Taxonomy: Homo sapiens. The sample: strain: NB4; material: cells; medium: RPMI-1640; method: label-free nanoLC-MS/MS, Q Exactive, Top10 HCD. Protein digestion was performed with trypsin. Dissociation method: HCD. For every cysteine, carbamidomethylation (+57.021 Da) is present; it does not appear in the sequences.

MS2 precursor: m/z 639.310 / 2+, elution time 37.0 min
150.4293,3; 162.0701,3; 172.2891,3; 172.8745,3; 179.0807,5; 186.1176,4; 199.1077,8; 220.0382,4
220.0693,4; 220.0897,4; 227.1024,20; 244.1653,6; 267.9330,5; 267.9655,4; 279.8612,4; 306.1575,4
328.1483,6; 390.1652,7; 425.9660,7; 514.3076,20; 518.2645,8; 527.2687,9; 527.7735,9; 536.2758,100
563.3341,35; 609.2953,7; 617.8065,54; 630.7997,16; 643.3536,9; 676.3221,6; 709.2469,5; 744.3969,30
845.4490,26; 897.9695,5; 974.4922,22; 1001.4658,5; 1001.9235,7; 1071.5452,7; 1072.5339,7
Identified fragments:
244.1653	y(2) +PK
514.3076	y(5) +GGR
643.3536	y(6) +E
744.3969	y(7) +T
845.4490	y(8) +T
974.4922	y(9) +E
1071.5452	y(10) +P
536.2758	y(10)²⁺
527.2687	y(10)-H2O²⁺
179.0807	a(1)
630.7997	precursor-NH3²⁺
199.1077	int PE-CO
227.1024	int PE
328.1483	int PET
527.7735	y(10)-H2O²⁺ isotope
Suggested sequence: (+43.01)-YPETTEGGRPK [near certain, 99%]
Stretches of unproven order: G7-R9, P10-K11